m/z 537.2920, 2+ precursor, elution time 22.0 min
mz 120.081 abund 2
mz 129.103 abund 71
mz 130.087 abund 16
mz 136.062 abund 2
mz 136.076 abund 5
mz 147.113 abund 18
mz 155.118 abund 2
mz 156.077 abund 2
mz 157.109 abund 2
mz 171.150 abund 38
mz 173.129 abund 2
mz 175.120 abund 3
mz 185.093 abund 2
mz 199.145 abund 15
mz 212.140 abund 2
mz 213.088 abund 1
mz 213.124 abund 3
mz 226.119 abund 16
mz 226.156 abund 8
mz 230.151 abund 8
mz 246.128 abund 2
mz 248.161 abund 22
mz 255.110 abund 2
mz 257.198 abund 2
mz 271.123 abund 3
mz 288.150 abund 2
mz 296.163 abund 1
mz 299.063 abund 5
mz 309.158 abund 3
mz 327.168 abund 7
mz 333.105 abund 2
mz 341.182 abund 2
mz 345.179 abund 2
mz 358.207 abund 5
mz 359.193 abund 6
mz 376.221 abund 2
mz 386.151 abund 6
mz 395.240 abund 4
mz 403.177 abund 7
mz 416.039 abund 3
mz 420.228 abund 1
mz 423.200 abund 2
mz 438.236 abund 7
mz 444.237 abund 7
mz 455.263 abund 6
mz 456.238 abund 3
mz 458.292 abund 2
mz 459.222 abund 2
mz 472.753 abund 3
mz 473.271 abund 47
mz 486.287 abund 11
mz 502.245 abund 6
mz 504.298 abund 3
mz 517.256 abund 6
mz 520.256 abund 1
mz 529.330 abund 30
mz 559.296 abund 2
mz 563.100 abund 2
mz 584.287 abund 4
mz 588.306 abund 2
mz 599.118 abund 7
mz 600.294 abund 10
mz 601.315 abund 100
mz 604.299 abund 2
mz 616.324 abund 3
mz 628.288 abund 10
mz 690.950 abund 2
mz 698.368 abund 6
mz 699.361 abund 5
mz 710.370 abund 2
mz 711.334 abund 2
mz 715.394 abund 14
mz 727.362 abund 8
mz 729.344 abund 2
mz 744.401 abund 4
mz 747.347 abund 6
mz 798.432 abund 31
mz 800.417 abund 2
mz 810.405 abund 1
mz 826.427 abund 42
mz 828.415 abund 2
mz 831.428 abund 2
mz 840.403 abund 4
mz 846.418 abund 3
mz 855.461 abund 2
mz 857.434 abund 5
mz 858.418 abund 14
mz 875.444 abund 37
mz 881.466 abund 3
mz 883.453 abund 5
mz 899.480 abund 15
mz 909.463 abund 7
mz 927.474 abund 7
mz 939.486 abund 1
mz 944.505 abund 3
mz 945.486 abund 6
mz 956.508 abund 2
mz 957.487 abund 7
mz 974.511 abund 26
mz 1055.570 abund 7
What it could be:
  VVMRDPQTK (very strong, 99%)
Modifications: none | Calculated mass: 1072.5699 Da | Intensity explained: 71% | Cleavages seen: 8 of 8 | Species: Homo sapiens | Measured neutral mass: 1072.569 Da
Fragment assignments:
b5	601.315
y1-H2O	129.103
y4	473.271
b7	826.427
a2	171.150
y7	875.444
a7	798.432
y8	974.511
y2	248.161
y1	147.113
int PQ	226.119
y1-NH3	130.087
b2	199.145
a8	899.480
y7-NH3	858.418
b4	486.287
y2-H2O	230.151
y8-NH3	957.487
b8	927.474
int MRD	403.177
int PQT	327.168
b8-H2O	909.463
int VMRD	502.245
y3-NH3	359.193
b6	698.368
y4-H2O	455.263
y7-H2O	857.434
y3-H2O	358.207
y6	744.401
b5-NH3	584.287
int PQT-H2O	309.158
int DP-CO	185.093
y3	376.221
y5	588.306
int MR	288.150
a4	458.292
y8-H2O	956.508
int DP	213.088

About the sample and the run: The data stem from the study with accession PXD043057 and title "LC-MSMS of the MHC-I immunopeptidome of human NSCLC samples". Derived from Homo sapiens. The sample: material: lung tumor tissue; clinical group: non-small cell lung carcinoma; extract: MHC class I immunoprecipitation (W6/32), eluted peptides. Take into account that no protease digestion was applied to these peptides. Mass spectrometer: orbitrap.